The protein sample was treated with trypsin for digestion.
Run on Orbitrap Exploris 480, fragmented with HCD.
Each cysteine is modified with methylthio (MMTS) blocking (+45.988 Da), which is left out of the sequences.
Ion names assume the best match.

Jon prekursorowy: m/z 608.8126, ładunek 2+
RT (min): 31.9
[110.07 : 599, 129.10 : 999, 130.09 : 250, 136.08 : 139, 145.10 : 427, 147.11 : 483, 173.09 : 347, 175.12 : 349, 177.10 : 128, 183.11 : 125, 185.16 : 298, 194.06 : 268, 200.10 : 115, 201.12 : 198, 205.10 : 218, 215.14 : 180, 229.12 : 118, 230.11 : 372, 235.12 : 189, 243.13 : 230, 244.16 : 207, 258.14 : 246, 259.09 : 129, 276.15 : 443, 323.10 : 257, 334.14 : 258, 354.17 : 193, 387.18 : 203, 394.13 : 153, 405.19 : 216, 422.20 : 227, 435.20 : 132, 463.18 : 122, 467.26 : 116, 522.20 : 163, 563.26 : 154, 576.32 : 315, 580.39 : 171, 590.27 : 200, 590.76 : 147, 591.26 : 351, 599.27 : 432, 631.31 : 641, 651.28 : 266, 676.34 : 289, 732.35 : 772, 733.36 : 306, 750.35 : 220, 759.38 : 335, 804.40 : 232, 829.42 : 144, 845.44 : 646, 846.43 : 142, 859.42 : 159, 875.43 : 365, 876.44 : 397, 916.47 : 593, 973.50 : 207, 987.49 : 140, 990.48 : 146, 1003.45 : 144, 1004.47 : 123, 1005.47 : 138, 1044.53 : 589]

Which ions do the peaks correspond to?
175.12 is y1, 631.31 is y5, 732.35 is y6, 845.44 is y7, 916.47 is y8, 1044.53 is y10, 173.09 is b2, 230.11 is b3, 354.17 is b5-H2O, 467.26 is b6-H2O, 145.10 is a2, 200.10 is internal-AGA

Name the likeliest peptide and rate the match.
TAGAALTPTEER
ID confidence: 99%

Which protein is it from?
Unconventional myosin-IXb (Myo9b, Q63358), residues 1313 to 1324.

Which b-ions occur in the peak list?
b2 and b3.

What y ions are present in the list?
y1, y5, y6, y7, y8 and y10.